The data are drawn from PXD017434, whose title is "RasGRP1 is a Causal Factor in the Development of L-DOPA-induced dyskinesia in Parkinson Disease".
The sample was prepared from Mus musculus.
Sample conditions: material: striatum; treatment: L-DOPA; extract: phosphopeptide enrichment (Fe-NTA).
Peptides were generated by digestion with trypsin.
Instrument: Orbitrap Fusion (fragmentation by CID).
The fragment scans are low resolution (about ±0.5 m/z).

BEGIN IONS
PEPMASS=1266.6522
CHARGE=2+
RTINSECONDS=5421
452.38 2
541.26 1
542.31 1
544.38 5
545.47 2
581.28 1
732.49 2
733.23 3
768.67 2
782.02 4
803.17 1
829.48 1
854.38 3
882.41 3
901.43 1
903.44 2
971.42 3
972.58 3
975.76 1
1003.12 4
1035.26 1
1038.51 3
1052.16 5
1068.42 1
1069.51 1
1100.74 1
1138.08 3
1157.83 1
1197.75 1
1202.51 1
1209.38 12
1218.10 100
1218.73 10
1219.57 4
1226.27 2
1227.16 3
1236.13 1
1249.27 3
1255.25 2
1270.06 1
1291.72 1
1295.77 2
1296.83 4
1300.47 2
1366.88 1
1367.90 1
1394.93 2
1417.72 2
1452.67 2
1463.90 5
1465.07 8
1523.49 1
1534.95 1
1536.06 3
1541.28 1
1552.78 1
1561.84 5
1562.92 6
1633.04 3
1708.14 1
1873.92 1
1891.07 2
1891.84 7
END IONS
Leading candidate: (+42.01)-SETAPAETAAPAPVEK(+229.16)S(+79.97)PAK(+229.16) 99%
PTMs: acetylation on the N-terminus, a TMT 6/10/11-plex tag on K16, phosphorylation on S17 and a TMT 6/10/11-plex tag on K20
Molecular formula: C102[13C]8H181N24[15N]2O39P
Calculated mass: 2531.2926 Da
Explained intensity: 66%
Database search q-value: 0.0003
Neutral mass: 2531.290 Da
Peak labels: prec-H3PO4++ (1218.10); b13-H2O+ (1218.73); y9+ (1465.07); y10+ M+1 (1562.92); y10+ (1561.84); y3+ (544.38); y10-H3PO4+ (1463.90); y7+ (1296.83); b13-H2O+ M+1 (1219.57); b9-H2O+ (882.41); b10+ (971.42); y13-H3PO4++ (854.38); y17-H3PO4++ (1038.51); b10+ M+1 (972.58); y11+ (1633.04); y8-H3PO4+ (1295.77); b17-H3PO4+ (1891.07); y3+ M+1 (545.47); y11-H3PO4+ (1534.95); y9-H3PO4+ (1366.88); y6+ (1197.75); y9-H3PO4+ M+1 (1367.90)